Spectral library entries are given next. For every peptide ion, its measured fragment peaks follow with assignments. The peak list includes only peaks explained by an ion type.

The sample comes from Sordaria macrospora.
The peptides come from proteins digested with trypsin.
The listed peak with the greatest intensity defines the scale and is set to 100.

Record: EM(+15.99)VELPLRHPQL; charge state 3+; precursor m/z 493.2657
110.071 = 12% immonium H / 132.102 = 4% y1 / 201.123 = 9% int(VE-CO) / 213.087 = 7% b2-CH4SO / 226.118 = 27% int(PQ) / 229.118 = 27% int(VE) / 242.148 = 6% y2-H2O / 243.134 = 9% y2-NH3 /
259.075 = 50% b2-H2O / 260.160 = 5% y2 / 277.086 = 4% b2 / 340.187 = 14% y3-NH3 / 357.213 = 33% y3 / 358.143 = 8% b3-H2O / 367.246 = 8% int(PLR) / 422.245 = 11% y7-NH3^2 /
487.299 = 15% y8^2 / 504.302 = 11% int(PLRH) / 551.824 = 11% y9^2 / 650.371 = 5% y5 / 729.416 = 20% int(PLRHPQ) / 746.435 = 10% y6-NH3 / 763.450 = 5% y6 / 843.483 = 7% y7-NH3 /
860.511 = 100% y7 / 973.586 = 7% y8 / 1201.706 = 25% y10
Chance of being right: 99%